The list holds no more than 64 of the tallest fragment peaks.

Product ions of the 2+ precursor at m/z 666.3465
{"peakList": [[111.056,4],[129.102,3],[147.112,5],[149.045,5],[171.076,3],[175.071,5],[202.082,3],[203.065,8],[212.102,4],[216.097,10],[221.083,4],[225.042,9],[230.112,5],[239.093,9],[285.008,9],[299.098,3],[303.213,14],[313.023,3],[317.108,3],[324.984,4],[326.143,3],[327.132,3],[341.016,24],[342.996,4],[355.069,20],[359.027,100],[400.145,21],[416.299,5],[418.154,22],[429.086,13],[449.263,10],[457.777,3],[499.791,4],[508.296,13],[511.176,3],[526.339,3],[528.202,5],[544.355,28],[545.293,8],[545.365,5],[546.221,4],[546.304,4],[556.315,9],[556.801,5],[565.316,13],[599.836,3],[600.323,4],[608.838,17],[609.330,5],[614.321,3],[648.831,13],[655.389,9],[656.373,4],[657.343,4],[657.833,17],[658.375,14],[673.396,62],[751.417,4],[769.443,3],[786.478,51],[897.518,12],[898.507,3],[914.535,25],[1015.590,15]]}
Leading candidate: DSNTQIEQLRK, 99%
Modified residues: none; Molecular formula: C54H94N18O21; Calculated mass: 1330.6841 Da; Precursor mass error: -4.2 ppm; Intensity explained: 60%; Cleavages seen: 10 of 10; Protein: Coiled-coil domain-containing protein 158 (CCDC158, Q5M9N0); Residues: 167-177; Taxon: Homo sapiens; Residues whose order the peaks leave open: none
Fragment annotation: 147.112 -> y1 | 303.213 -> y2 | 416.299 -> y3 | 544.355 -> y4 | 673.396 -> y5 | 786.478 -> y6 | 914.535 -> y7 | 457.777 -> y7 2+ | 1015.590 -> y8 | 508.296 -> y8 2+ | 565.316 -> y9 2+ | 608.838 -> y10 2+ | 203.065 -> b2 | 317.108 -> b3 | 418.154 -> b4 | 546.221 -> b5 | 129.102 -> y1-H2O | 655.389 -> y5-H2O | 656.373 -> y5-NH3 | 769.443 -> y6-NH3 | 897.518 -> y7-NH3 | 449.263 -> y7-NH3 2+ | 499.791 -> y8-NH3 2+ | 556.315 -> y9-H2O 2+ | 556.801 -> y9-NH3 2+ | 599.836 -> y10-H2O 2+ | 600.323 -> y10-NH3 2+ | 299.098 -> b3-H2O | 400.145 -> b4-H2O | 528.202 -> b5-H2O | 175.071 -> a2 | 657.343 -> precursor-H2O 2+ | 657.833 -> precursor-NH3 2+ | 202.082 -> internal-SN | 212.102 -> internal-TQ-H2O | 216.097 -> internal-NT | 230.112 -> internal-TQ

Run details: Material from Homo sapiens was analysed. Enzyme: trypsin. Fragment ions were generated by HCD.